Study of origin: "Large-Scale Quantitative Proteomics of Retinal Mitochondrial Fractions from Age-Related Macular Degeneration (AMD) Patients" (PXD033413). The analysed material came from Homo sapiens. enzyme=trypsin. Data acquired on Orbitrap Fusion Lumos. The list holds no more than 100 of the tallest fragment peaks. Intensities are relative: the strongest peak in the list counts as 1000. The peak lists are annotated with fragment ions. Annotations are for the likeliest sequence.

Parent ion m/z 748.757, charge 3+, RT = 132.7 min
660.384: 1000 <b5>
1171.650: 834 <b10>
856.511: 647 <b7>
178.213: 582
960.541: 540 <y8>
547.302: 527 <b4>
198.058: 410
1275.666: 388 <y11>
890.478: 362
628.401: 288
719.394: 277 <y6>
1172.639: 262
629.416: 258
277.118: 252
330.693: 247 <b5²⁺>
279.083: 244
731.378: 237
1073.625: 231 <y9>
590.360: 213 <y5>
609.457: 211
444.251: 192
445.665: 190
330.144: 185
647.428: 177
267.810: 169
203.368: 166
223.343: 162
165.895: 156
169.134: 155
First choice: RYNIIPVLSDILQESVKEK (confidence 0.90)
Modifications: none
Elemental formula: C101H170N26O31
Calculated mass: 2243.2525 Da
Source protein: V-type proton ATPase subunit H (ATP6V1H, Q9UI12)
Order taken from the database: R1-I4, P6-V7, S9-D10, L12-Q13, S15-K19